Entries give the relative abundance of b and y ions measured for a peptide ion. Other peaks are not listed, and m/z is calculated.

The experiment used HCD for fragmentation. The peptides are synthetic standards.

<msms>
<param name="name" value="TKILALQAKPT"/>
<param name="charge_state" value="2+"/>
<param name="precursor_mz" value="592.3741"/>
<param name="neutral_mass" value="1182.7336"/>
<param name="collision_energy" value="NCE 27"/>
<masses>967.630 954.598 841.514 839.535 768.498 728.430 657.393 640.439 544.309 541.850 532.845 527.355 484.319 456.318 416.250 345.213 343.234 230.150 217.118 120.066</masses>
<heights>22 26 24 10 7 17 13 10 9 7 4 11 1 15 7 10 33 54 100 1</heights>
<assignment>"b9" "y9" "y8" "b8" "b7" "y7" "y6" "b6" "y5" "y10^2" "b10^2" "b5" "b9^2" "b4" "y4" "y3" "b3" "b2" "y2" "y1"</assignment>
</msms>

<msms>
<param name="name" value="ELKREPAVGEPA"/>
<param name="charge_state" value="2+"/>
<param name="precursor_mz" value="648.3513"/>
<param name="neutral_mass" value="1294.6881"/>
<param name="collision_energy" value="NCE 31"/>
<masses>1109.595 1053.569 980.552 925.474 923.531 824.462 656.373 640.330 603.828 583.830 555.301 490.780 472.240 462.269 373.172 187.108</masses>
<heights>52 1 6 1 10 3 3 2 7 2 20 2 1 4 1 100</heights>
<assignment>"b10" "y10" "b9" "y9" "b8" "b7" "b5" "y7" "b11^2" "y11^2" "b10^2" "b9^2" "y5" "b8^2" "y4" "y2"</assignment>
</msms>

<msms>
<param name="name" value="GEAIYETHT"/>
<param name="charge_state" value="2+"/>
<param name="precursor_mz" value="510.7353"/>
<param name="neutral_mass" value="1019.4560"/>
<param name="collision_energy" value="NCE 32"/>
<masses>834.399 763.362 650.278 487.215 358.172 258.108 257.124 187.071</masses>
<heights>21 19 100 14 32 66 35 78</heights>
<assignment>"y7" "y6" "y5" "y4" "y3" "b3" "y2" "b2"</assignment>
</msms>

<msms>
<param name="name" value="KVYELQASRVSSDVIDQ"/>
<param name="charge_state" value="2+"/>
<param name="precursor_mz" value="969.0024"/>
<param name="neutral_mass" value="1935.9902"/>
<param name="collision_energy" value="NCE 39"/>
<masses>1463.749 1417.728 1304.644 1176.585 1105.548 1075.589 1018.516 919.488 761.419 732.378 633.361 631.349 587.833 538.298 520.277 391.234 375.187 262.103 228.171 147.076</masses>
<heights>41 14 14 24 10 10 7 7 7 62 14 10 3 14 14 21 7 93 31 100</heights>
<assignment>"b13" "y13" "y12" "y11" "y10" "b9" "y9" "b8" "b6" "b13^2" "b5" "b11^2" "b10^2" "b9^2" "b4" "b3" "y3" "y2" "b2" "y1"</assignment>
</msms>

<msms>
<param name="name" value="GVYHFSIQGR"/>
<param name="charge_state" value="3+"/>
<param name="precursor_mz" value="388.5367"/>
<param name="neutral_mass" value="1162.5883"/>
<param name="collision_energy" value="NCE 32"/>
<masses>844.442 707.383 691.320 604.288 560.315 504.257 473.283 457.219 422.725 360.199 232.140 229.113 175.119 157.097</masses>
<heights>3 100 11 5 49 3 14 6 32 59 27 2 18 12</heights>
<assignment>"y7" "y6" "b6" "b5" "y5" "y8^2" "y4" "b4" "y7^2" "y3" "y2" "b4^2" "y1" "b2"</assignment>
</msms>

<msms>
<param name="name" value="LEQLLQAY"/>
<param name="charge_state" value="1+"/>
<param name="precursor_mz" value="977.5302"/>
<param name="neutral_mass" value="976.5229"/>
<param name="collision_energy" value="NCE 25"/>
<masses>796.456 735.404 725.419 607.345 597.361 494.261 484.277 381.177 371.193 243.134 182.081</masses>
<heights>70 9 53 8 87 16 100 20 82 7 4</heights>
<assignment>"b7" "y6" "b6" "y5" "b5" "y4" "b4" "y3" "b3" "b2" "y1"</assignment>
</msms>

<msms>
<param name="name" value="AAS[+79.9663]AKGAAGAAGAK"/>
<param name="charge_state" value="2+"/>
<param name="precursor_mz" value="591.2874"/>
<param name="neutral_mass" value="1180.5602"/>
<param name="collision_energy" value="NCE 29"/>
<masses>1035.462 964.425 872.495 801.458 673.363 616.341 545.304 520.250 518.235 482.716 474.267 436.751 401.233 346.208 310.080 275.171 218.150 147.113 143.081</masses>
<heights>16 7 31 37 100 15 18 22 7 8 12 34 9 18 9 33 12 41 7</heights>
<assignment>"b13" "b12" "y11" "y10" "y9" "y8" "y7" "y12^2" "b13^2" "b12^2" "y6" "y11^2" "y10^2" "y4" "b3" "y3" "y2" "y1" "b2"</assignment>
</msms>

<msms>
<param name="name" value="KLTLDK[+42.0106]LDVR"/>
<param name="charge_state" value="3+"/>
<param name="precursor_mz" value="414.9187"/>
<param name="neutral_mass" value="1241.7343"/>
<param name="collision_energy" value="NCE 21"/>
<masses>787.431 741.451 672.404 571.345 502.298 501.285 485.284 456.318 450.761 427.771 394.219 389.214 371.229 343.234 336.706 286.176 274.187 251.653 242.186 195.111 175.119</masses>
<heights>3 42 5 13 52 2 2 9 2 2 5 100 19 6 14 1 47 10 4 1 5</heights>
<assignment>"y6" "b6" "y5" "b5" "y4" "y8^2" "b8^2" "b4" "y7^2" "b7^2" "y6^2" "y3" "b6^2" "b3" "y5^2" "b5^2" "y2" "y4^2" "b2" "y3^2" "y1"</assignment>
</msms>

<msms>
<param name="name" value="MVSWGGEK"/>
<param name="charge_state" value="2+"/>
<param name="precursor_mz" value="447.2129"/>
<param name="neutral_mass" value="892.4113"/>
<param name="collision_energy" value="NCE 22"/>
<masses>762.378 663.310 576.278 390.198 381.693 318.148 231.116</masses>
<heights>22 100 6 4 1 2 27</heights>
<assignment>"y7" "y6" "y5" "y4" "y7^2" "b3" "b2"</assignment>
</msms>

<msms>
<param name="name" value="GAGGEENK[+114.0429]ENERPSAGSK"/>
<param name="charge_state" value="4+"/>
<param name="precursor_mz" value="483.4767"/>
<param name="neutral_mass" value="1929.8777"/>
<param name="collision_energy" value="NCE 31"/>
<masses>1074.517 945.475 873.406 844.895 785.348 780.374 715.853 702.389 658.831 625.293 601.614 595.598 582.607 563.599 546.288 537.762 520.585 477.571 473.241 439.557 416.220 362.203 351.698 291.166 243.109 234.145 186.087 147.113 129.066</masses>
<heights>1 2 1 10 1 35 37 2 22 1 100 22 35 37 7 44 4 3 30 2 5 1 4 2 1 3 3 5 31</heights>
<assignment>"y10" "y9" "y15^2" "y14^2" "b14^2" "y13^2" "y12^2" "y7" "y11^2" "y17^3" "y16^3" "b17^3" "y15^3" "y14^3" "y6" "y10^2" "y13^3" "y12^3" "y9^2" "y11^3" "y8^2" "y4" "y7^2" "y3" "b4" "y2" "b3" "y1" "b2"</assignment>
</msms>

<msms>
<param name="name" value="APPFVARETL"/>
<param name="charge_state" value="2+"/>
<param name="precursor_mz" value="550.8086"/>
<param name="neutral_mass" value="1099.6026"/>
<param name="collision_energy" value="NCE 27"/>
<masses>932.520 835.467 688.399 589.330 518.293 515.290 512.287 485.261 466.764 413.218 266.150 169.097 132.102</masses>
<heights>100 10 9 8 2 72 2 1 20 2 3 26 2</heights>
<assignment>"y8" "y7" "y6" "y5" "y4" "y9^2" "b5" "b9^2" "y8^2" "b4" "b3" "b2" "y1"</assignment>
</msms>

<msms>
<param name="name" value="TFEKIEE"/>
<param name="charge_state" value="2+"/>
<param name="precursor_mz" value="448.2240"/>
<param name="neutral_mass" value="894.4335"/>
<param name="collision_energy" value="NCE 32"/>
<masses>794.393 748.388 647.325 619.345 518.282 397.700 390.187 277.103 249.123 148.060</masses>
<heights>24 8 100 12 70 11 17 7 44 39</heights>
<assignment>"y6" "b6" "y5" "b5" "y4" "y6^2" "y3" "y2" "b2" "y1"</assignment>
</msms>